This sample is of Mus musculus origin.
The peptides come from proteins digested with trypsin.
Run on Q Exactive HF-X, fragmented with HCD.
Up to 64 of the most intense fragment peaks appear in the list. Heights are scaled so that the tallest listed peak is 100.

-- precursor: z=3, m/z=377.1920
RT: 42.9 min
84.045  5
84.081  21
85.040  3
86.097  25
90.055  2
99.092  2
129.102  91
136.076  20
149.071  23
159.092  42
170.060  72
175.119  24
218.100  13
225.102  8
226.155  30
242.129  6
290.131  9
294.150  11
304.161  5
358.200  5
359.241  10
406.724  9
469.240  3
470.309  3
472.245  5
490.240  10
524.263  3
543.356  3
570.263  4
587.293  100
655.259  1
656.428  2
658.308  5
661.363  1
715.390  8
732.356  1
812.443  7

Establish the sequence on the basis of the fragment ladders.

The precursor, m/z 377.1920 with charge state 3+, has neutral mass 1128.554 Da.

The y series goes from the C-terminus, and its starting value is water plus a proton (19.018):
y1 175.119: +156.101 = R
y2 304.161: +129.042 = E
y3 490.240: +186.079 = W
y4 587.293: +97.053 = P
y5 715.390: +128.097 = K
y6 812.443: +97.053 = P
What is left from the last y ion to MH+: 317.12 = a gap, perhaps M + W

From these steps alone: <gap 317.12>PKPWER.

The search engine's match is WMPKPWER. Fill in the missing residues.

317.12: WM, 317.120 by calculation
Peptide mass: 1128.554 Da (calculated).

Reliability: 99%
Ion assignments:
84.045: imm E-H2O
84.081: imm K-NH3
159.092: imm W
175.119: y1
226.155: int PK
290.131: a2
294.150: y4^2
304.161: y2
358.200: y5^2
406.724: y6^2
472.245: y7^2
490.240: y3
570.263: y4-NH3
587.293: y4
715.390: y5
812.443: y6